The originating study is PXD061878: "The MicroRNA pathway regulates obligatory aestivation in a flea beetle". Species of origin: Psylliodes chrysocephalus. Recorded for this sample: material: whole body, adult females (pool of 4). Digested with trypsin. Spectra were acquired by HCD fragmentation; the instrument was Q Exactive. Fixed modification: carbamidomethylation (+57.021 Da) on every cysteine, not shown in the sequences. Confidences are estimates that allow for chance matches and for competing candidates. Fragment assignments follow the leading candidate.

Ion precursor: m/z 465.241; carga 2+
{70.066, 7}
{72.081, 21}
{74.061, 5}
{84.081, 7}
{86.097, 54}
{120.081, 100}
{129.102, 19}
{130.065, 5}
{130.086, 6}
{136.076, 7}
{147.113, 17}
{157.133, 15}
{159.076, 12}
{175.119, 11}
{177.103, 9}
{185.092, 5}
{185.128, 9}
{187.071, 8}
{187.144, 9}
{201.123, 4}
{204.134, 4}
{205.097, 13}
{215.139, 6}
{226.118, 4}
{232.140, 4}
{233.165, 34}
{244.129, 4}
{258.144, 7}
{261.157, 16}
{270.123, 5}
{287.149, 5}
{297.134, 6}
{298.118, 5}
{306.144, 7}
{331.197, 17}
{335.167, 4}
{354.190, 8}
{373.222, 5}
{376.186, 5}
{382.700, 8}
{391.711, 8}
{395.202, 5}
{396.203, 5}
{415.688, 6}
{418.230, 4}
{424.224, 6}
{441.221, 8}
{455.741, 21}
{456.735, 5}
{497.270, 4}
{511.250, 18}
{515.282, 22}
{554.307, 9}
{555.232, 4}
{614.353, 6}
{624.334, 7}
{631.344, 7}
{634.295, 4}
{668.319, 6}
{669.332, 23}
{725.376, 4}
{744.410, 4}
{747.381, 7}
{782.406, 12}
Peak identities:
147.113  y1 +K
261.157  y2 +N
424.224  y3 +Y
511.250  y4 +S
624.334  y5 +I
725.376  y6 +T
782.406  y7 +G
391.711  y7(2+)
205.097  b2 +FG
306.144  b3 +T
669.332  b6 +ISY
129.102  y1-18
130.086  y1-17
244.129  y2-17
354.190  y6-18(2+)
382.700  y7-18(2+)
177.103  a2
456.735  precursor-17(2+)
159.076  int(GT)
187.144  int(TI-28)
201.123  int(IS)
215.139  int(TI)
74.061  immonium T
84.081  immonium K-17
86.097  immonium L/I
120.081  immonium F
136.076  immonium Y
Possible peptides:
  FGTISYNK (99%)
Calculated mass: 928.4654 Da | Share of listed intensity explained: 56% | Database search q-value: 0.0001 | Protein's organism: Psylliodes chrysocephalus | Precursor neutral mass: 928.467 Da